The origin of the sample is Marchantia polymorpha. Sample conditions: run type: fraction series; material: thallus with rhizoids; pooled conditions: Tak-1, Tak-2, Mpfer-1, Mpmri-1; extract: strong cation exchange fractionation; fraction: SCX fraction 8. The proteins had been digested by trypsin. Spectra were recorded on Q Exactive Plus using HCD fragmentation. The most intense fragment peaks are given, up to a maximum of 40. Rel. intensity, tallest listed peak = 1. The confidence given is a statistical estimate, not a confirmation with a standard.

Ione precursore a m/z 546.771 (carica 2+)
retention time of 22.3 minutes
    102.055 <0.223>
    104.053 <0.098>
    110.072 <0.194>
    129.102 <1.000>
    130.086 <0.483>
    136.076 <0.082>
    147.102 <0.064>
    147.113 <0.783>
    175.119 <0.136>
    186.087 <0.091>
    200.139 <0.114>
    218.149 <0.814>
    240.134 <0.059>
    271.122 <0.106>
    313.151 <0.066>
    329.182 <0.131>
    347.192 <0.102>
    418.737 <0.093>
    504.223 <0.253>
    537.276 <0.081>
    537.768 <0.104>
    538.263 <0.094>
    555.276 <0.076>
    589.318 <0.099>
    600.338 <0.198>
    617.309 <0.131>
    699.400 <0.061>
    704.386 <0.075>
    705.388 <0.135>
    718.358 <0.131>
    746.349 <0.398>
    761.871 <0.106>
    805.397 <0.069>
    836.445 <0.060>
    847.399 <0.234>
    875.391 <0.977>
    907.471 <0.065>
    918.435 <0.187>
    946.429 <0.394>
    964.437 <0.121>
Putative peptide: MRTDLEEAK
Confidence: 99%
Chemical formula: C44H77N13O17S; Share of listed intensity explained: 80%; Bonds covered: 6 of 8; Source protein: Uncharacterized protein (AXG93_4225s1010, A0A176WRP2); Species: Marchantia polymorpha; Residues the ladder does not order: M1-R2, T3-D4
Peak annotations: 129.102 -> y1-H2O | 875.391 -> b7 | 218.149 -> y2 | 147.113 -> y1 | 130.086 -> y1-NH3 | 746.349 -> b6 | 946.429 -> b8 | 504.223 -> b4 | 847.399 -> a7 | 102.055 -> imm. E | 918.435 -> a8 | 718.358 -> a6 | 329.182 -> y3-H2O | 617.309 -> b5 | 200.139 -> y2-H2O | 271.122 -> b2-NH3 | 537.768 -> parent-H2O(2+) | 347.192 -> y3 | 589.318 -> y5 | 104.053 -> imm. M | 538.263 -> parent-NH3(2+) | 805.397 -> y7